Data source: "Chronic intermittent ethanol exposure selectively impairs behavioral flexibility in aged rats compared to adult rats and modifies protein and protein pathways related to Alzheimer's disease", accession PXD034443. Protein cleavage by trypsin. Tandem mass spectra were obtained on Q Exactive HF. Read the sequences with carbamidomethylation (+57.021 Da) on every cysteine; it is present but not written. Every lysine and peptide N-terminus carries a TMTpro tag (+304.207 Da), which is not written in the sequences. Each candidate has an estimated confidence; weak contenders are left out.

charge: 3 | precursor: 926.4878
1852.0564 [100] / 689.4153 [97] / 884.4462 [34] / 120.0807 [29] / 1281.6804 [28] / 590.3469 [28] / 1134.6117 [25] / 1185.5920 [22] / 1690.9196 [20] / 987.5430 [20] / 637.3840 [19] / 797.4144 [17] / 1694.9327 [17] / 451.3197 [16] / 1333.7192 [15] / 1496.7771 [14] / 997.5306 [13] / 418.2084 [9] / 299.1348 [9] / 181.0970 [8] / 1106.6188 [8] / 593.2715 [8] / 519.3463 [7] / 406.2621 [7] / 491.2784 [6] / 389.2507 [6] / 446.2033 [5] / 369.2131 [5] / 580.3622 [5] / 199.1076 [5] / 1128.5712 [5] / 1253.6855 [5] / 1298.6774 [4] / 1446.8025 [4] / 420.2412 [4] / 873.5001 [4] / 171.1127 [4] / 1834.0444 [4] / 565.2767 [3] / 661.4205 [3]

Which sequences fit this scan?
DAVVPSGGFFPTIGMLSCGEK - 0.99

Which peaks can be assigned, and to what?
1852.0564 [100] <unknown> / 689.4153 [97] <b4> / 884.4462 [34] <y5> / 120.0807 [29] <imm(F)> / 1281.6804 [28] <b10> / 590.3469 [28] <b3> / 1134.6117 [25] <b9> / 1185.5920 [22] <y8> / 1690.9196 [20] <unknown> / 987.5430 [20] <b8> / 637.3840 [19] <y3> / 797.4144 [17] <y4> / 1694.9327 [17] <unknown> / 451.3197 [16] <y1> / 1333.7192 [15] <unknown> / 1496.7771 [14] <y11> / 997.5306 [13] <y6> / 418.2084 [9] <unknown> / 299.1348 [9] <internal PSGG> / 181.0970 [8] <internal PT-18> / 1106.6188 [8] <a9> / 593.2715 [8] <internal PSGGFF> / 519.3463 [7] <unknown> / 406.2621 [7] <unknown> / 491.2784 [6] <b2> / 389.2507 [6] <unknown> / 446.2033 [5] <internal PSGGF> / 369.2131 [5] <internal PTIG> / 580.3622 [5] <y2> / 199.1076 [5] <internal PT> / 1128.5712 [5] <y7> / 1253.6855 [5] <a10> / 1298.6774 [4] <y9> / 1446.8025 [4] <unknown> / 420.2412 [4] <b1> / 873.5001 [4] <b6> / 171.1127 [4] <internal AV> / 1834.0444 [4] <unknown> / 565.2767 [3] <unknown> / 661.4205 [3] <a4>

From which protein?
SPRY domain containing 3 (Spryd3, F1M7P8), residues 412 to 432; number of other genes with the same peptide: 1.

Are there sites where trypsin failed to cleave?
No missed sites.

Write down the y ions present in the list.
y1, y2, y3, y4, y5, y6, y7, y8, y9 and y11.